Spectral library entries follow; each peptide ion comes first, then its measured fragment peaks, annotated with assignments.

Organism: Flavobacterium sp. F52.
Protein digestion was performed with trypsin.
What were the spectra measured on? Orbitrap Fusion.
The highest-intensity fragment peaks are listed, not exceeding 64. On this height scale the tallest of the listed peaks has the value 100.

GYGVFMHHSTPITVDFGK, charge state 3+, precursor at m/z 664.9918
221.094	7	b2
278.114	23	b3
312.193	5	int. TPI
349.187	12	a4
351.201	18	y3
377.181	13	b4
416.173	6	int. FMH
438.744	24	y8^2
466.228	15	y4
489.265	5	y9^2
496.251	6	?
500.219	5	?
525.244	5	?
526.285	6	int. PITVD
537.234	7	?
545.246	8	?
550.241	11	b10-H2O^2
553.234	6	int. FMHH
559.246	21	b10^2
565.299	16	y5
572.267	6	?
572.620	6	y15^3
573.280	6	?
591.629	15	y16^3
598.755	8	?
601.314	10	y11^2
607.263	7	?
616.779	5	?
642.801	14	?
645.983	8	y17^3
650.316	4	?
650.822	11	?
651.806	15	?
653.311	9	?
653.648	16	?
656.794	7	?
659.322	7	prec-NH3^3
660.259	6	?
669.842	18	y12^2
670.343	20	y12^2 13C
705.837	6	b13-H2O^2
706.336	6	b13-H2O^2 13C
709.323	5	?
712.339	7	?
715.334	5	?
735.364	9	y13^2
735.862	15	y13^2 13C
742.317	6	?
779.427	11	y7
799.892	7	y14-H2O^2
808.895	70	y14^2
809.397	79	y14^2 13C
821.886	5	b15^2
822.386	13	?
858.431	18	y15^2
876.479	59	y8
877.936	7	y16-H2O^2
886.941	100	y16^2
891.946	17	?
930.425	6	?
958.422	8	?
977.525	6	y9
1064.560	9	y10
1117.486	5	b10
How sure: high

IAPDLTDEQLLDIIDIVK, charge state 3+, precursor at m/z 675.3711
326.167	3	int. PDL
342.204	4	int. LLD
352.198	3	?
359.266	3	y3
373.135	5	int. DEQ
391.664	3	?
400.188	3	?
400.677	3	?
427.213	5	?
427.286	3	?
428.206	3	?
456.176	3	?
457.230	12	int. DIID
457.721	3	?
464.788	7	y8^2
470.194	3	?
474.292	6	y4
474.730	3	?
476.739	3	?
492.233	3	?
510.290	8	b5
521.839	5	?
542.243	13	int. PDLTD
549.775	3	?
556.223	3	?
563.279	3	?
567.291	3	?
569.292	2	?
570.317	4	?
576.351	3	y10-H2O^2
585.362	4	y10^2
587.373	23	y5
606.658	3	?
607.995	3	?
611.340	6	b6
634.313	3	?
643.290	3	?
653.276	8	?
669.303	3	?
670.303	4	?
671.284	9	int. PDLTDE
688.319	10	?
700.360	3	?
700.460	23	y6
726.361	7	b7
784.473	3	?
798.465	3	y7-NH3
799.344	26	?
815.484	100	y7
855.405	5	b8
870.377	5	?
874.434	3	?
912.427	6	?
913.451	4	?
920.493	8	y16^2
921.002	18	?
921.515	6	?
928.567	46	y8
956.523	3	?
983.468	21	b9
985.463	3	?
1041.647	4	y9
1042.659	7	?
1096.558	3	b10
How sure: fairly high

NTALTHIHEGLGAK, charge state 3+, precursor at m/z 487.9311
241.130	4	?
296.159	4	?
311.165	5	?
352.200	9	int. LTH
356.191	5	y7^2
356.691	7	?
423.233	11	int. ALTH
424.902	5	?
438.901	4	?
445.278	16	y5
447.237	9	?
452.251	5	?
453.246	10	?
461.904	6	?
462.575	20	?
466.918	16	?
467.264	13	?
467.597	13	?
476.583	4	?
476.911	8	?
480.229	5	?
481.263	38	y9^2
481.926	16	prec-H2O^3
482.921	7	?
514.274	5	?
529.273	6	?
531.787	57	y10^2
536.315	6	?
550.793	4	?
556.310	6	y6-H2O
565.795	4	?
566.317	4	?
574.318	32	y6
575.787	4	?
579.326	7	y11-H2O^2
587.803	5	?
588.329	72	y11^2
593.326	8	?
593.820	5	?
595.303	5	?
602.338	7	?
607.317	5	?
613.809	5	b12-H2O^2
614.305	9	b12-NH3^2
614.842	8	y12-H2O^2
620.318	6	b6-H2O
623.847	100	y12^2
629.337	4	?
635.832	6	?
637.366	5	?
657.352	7	?
658.336	6	b13^2
658.842	10	b13^2 13C
665.364	14	y13-H2O^2
670.355	9	?
670.861	11	?
674.369	19	y13^2
675.376	20	?
679.363	31	?
694.369	5	?
711.373	68	y7
824.460	40	y8
961.524	8	y9
1062.570	6	y10
How sure: high

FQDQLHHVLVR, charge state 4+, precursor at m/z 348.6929
227.067	9	?
236.129	4	?
238.133	5	?
254.159	5	y6^3
255.604	5	?
257.164	9	y2-NH3
258.127	5	b2-H2O
266.601	4	?
274.185	7	y2
275.123	5	int. HH
291.854	5	y7^3
294.145	6	?
299.634	5	?
304.642	8	?
312.205	17	y5^2
326.152	6	?
328.861	6	?
334.185	6	?
340.186	6	?
340.692	7	?
354.134	5	?
355.124	18	?
356.184	5	?
362.184	5	?
380.732	25	y6^2
386.723	5	?
387.270	63	y3
391.162	6	b3
395.181	5	?
397.255	8	?
398.688	4	?
404.211	7	?
410.554	8	?
438.280	4	?
440.209	4	?
442.277	5	?
455.294	5	?
467.223	10	?
471.253	6	?
477.745	5	?
486.337	89	y4
492.298	5	?
492.788	25	y8-NH3^2
496.323	8	?
498.271	5	?
499.237	12	?
501.300	13	y8^2
537.209	5	?
560.241	9	?
568.258	4	?
577.286	4	?
588.314	4	?
597.316	4	?
603.292	4	?
605.268	5	?
606.367	9	y5-NH3
616.338	6	?
622.304	7	?
623.395	100	y5
632.382	5	?
714.324	8	?
741.356	8	?
760.463	14	y6
761.455	10	?
How sure: high

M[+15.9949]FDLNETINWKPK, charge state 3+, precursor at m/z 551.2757
244.166	13	y2
273.135	17	?
301.129	14	?
315.181	10	?
356.677	15	?
361.663	8	?
372.259	15	y3
379.671	11	?
393.177	9	?
410.138	20	b3
412.195	11	?
414.210	10	int. INW
414.707	10	?
429.711	9	?
442.721	12	?
445.227	18	?
470.189	10	?
470.203	8	?
470.234	10	?
478.711	13	?
479.221	8	?
501.773	14	?
507.246	10	?
512.727	8	?
521.737	11	?
523.252	11	?
524.229	8	?
529.239	13	?
529.946	16	prec-CH4SO^3
530.611	13	?
533.753	14	?
536.251	15	?
536.760	22	?
542.261	13	?
542.758	61	?
543.792	8	?
546.289	11	?
558.338	22	y4
565.303	9	y9^2
573.264	10	b5-CH4SO
581.779	9	?
594.339	16	?
637.267	21	b5
655.354	20	y5-NH3
671.355	11	?
672.379	100	y5
678.338	8	?
679.358	21	y11^2
684.355	8	?
702.307	16	b6-CH4SO
713.343	9	?
741.403	18	?
752.391	12	?
752.434	8	?
766.310	18	b6
769.429	8	?
785.342	12	?
785.463	25	y6
801.407	31	?
803.358	11	b7-CH4SO
841.408	23	?
850.345	11	?
887.457	8	?
1015.554	9	y8
How sure: high

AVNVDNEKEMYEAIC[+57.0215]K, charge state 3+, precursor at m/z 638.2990
285.157	7	b3
292.167	5	?
307.142	6	y2
316.200	6	?
328.166	5	?
420.223	7	y3
422.233	5	?
434.162	6	?
489.821	5	?
491.260	8	y4
514.576	6	?
519.749	5	?
526.227	4	?
570.254	11	?
572.223	5	?
578.986	5	?
580.604	6	?
581.588	5	?
581.919	8	?
586.277	7	y9^2
590.332	5	?
593.317	5	?
603.635	5	?
606.172	5	?
607.314	5	?
614.624	6	?
614.652	6	?
615.692	4	?
620.305	17	y5
621.251	5	?
622.635	5	?
625.997	6	?
626.755	7	?
632.335	4	?
633.279	5	?
639.961	5	?
639.993	5	?
681.304	6	?
708.321	12	?
718.821	6	?
724.344	5	?
754.702	5	?
765.333	42	y12^2
774.731	5	?
783.367	10	y6
785.354	8	?
801.426	5	?
814.869	21	y13^2
815.372	26	y13^2 13C
815.862	9	?
820.363	7	?
837.925	9	?
842.880	6	?
863.897	6	?
871.885	100	y14^2
878.871	6	?
905.347	5	?
913.428	5	?
914.405	5	y7
921.427	8	y15^2
922.414	8	?
922.930	6	?
999.466	6	b9
1043.454	7	y8
How sure: high